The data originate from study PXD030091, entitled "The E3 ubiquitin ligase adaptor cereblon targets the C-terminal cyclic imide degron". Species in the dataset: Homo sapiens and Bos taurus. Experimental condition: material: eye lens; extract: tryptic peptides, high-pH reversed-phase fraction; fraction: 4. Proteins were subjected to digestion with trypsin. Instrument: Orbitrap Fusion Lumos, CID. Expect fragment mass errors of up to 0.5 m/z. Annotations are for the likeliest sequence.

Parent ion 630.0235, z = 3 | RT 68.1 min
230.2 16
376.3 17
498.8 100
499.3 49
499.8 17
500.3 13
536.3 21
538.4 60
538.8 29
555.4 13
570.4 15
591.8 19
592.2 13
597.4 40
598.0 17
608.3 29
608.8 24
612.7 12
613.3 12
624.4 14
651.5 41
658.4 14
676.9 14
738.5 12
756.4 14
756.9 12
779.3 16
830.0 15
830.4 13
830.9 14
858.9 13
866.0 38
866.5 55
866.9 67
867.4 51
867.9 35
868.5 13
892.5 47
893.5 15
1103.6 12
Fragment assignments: 376.3 -> y1+; 536.3 -> y2+; 779.3 -> y4+; 892.5 -> y5+; 756.4 -> y8++; 498.8 -> b4++; 555.4 -> b5++; 612.7 -> b6++; 676.9 -> b7++; 624.4 -> parent-H2O+++; 893.5 -> y5+ iso1
Assignment: (+229.16)-FFK(+229.16)DINEC(+57.02)K(+229.16)
Conf.: 99%
Chemical formula: C78[13C]12H141N16[15N]3O22S
Bond coverage: 6 of 8
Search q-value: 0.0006